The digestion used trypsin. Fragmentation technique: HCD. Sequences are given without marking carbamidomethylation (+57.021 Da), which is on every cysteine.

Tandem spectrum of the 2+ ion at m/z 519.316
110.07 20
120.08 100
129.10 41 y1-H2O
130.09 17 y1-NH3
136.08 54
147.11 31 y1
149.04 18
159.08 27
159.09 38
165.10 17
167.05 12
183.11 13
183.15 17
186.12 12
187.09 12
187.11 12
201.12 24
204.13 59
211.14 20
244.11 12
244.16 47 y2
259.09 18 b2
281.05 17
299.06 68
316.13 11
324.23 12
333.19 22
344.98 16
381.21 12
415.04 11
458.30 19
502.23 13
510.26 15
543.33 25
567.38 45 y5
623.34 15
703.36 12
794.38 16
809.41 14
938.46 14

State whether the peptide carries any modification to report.
No modifications to list.

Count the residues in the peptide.
9 residues in total.

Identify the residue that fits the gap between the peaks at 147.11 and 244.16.
Delta = 97.05; match: proline (P) (residue mass 97.05).

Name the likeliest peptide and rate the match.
{"EEVIPLLPK": "near certain, 98%"}

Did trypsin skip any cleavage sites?
No site was missed.

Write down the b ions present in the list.
b2.

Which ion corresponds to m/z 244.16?
Ion y2 is the peak at m/z 244.16: the last 2 residues (PK), charge 1+.

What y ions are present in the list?
y1, y2 and y5.